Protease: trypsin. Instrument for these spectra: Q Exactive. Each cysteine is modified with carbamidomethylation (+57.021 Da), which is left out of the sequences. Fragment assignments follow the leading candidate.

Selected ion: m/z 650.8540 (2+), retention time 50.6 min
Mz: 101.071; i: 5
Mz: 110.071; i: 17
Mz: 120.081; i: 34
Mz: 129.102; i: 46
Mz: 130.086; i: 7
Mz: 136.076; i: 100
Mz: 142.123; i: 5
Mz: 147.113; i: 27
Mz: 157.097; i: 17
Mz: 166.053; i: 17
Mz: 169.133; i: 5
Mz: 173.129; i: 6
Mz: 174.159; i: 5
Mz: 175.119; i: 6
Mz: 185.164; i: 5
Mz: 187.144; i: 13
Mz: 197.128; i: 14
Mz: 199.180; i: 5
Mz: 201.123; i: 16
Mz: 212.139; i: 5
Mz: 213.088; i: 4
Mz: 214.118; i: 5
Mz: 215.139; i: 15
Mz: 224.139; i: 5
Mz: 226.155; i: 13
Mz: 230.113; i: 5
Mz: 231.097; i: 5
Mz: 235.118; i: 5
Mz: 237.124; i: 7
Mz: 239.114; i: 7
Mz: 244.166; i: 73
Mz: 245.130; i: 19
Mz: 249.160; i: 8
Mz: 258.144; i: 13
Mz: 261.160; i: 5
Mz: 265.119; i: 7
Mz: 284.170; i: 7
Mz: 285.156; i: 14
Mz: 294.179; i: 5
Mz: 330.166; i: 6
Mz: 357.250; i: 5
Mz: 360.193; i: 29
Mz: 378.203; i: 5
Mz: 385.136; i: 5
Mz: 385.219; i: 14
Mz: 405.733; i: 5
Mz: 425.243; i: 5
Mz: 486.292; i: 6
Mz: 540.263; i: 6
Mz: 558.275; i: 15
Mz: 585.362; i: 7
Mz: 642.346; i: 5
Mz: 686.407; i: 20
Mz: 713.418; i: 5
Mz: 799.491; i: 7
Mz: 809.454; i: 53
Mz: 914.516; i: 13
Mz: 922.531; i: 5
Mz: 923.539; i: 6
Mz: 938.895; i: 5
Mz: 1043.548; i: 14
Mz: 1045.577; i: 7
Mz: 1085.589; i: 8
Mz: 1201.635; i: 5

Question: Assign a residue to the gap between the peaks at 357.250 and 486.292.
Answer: Measured gap 129.042 versus residue mass 129.043: a match to glutamate (E).

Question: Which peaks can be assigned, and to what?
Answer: 147.11 y(1) | 244.17 y(2) | 357.25 y(3) | 486.29 y(4) | 585.36 y(5) | 686.41 y(6) | 799.49 y(7) | 914.52 y(8) | 1043.55 y(9) | 1201.64 y(11) | 157.10 b(2) | 258.14 b(3) | 130.09 y(1)-NH3 | 226.16 y(2)-H2O | 129.10 a(2) | 642.35 precursor-NH3 2+ | 330.17 internal-DIT

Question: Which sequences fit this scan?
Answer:
- VGTEDITVEIPK	0.99

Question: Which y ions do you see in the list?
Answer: y1, y2, y3, y4, y5, y6, y7, y8, y9 and y11.